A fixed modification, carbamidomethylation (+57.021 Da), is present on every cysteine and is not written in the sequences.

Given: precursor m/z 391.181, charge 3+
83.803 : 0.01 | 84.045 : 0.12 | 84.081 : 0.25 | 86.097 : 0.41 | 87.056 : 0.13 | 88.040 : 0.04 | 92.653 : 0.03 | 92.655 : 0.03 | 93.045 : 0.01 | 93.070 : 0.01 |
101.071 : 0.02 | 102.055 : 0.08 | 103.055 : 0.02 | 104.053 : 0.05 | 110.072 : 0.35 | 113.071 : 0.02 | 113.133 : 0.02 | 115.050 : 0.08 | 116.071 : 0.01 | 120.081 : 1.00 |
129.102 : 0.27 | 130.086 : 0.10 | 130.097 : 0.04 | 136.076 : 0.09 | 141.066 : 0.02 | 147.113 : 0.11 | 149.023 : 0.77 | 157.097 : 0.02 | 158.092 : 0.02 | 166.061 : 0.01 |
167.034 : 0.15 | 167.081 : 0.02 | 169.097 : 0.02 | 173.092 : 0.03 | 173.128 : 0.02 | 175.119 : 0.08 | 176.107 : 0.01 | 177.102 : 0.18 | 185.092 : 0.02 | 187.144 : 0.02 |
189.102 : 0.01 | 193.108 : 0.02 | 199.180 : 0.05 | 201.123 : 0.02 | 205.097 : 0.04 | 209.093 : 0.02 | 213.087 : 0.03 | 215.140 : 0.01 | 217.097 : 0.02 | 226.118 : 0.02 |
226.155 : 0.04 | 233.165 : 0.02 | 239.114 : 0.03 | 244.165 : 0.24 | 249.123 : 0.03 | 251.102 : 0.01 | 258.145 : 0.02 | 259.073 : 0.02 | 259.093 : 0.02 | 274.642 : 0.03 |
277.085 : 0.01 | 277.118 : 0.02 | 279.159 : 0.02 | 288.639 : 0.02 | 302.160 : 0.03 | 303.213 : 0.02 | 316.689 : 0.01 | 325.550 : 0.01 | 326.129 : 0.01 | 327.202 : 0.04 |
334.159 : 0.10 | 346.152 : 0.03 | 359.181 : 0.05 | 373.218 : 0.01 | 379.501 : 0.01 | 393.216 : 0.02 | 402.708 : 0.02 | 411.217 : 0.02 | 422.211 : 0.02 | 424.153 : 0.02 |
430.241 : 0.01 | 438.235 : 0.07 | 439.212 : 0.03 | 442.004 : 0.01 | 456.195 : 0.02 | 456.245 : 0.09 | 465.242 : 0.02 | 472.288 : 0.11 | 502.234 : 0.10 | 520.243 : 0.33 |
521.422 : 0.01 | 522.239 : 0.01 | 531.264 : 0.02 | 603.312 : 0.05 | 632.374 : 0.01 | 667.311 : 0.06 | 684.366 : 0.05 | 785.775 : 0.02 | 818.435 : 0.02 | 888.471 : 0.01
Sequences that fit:
1) HMGLHDYGNK: 95%
Modified residues: none; Chemical formula: C50H74N16O15S; Cleavages seen: 6 of 9; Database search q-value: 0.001; Source protein: Isocitrate dehydrogenase [NAD] subunit, mitochondrial (IDH3A, A0A671UN86); Location: 325-334; Neutral mass: 1170.521 Da; Stretches of unproven order: H1-G3, Y7-G8
Annotated peaks: 84.081 = imm K-NH3, 86.097 = imm L/I, 87.056 = imm N, 88.040 = imm D, 104.053 = imm M, 110.072 = imm H, 129.102 = y1-H2O+, 130.086 = y1-NH3+, 136.076 = imm Y, 147.113 = y1+, 288.639 = b5++, 326.129 = b3+, 346.152 = b6++, 411.217 = a4+, 439.212 = b4+, 456.195 = b8++

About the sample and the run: The specimen is from Sparus aurata. Skin mucus diluted, solubilised with DTT/EDTA buffer, cleaned up with a 2D clean-up kit, SP3 preparation, trypsin/LysC digestion; nanoLC C18 (50 cm) on Q Exactive, positive DDA top-10 HCD. Recorded for this sample: material: skin mucus; treatment: hypoxia. Protease used: trypsin. The mass spectrometer was Q Exactive.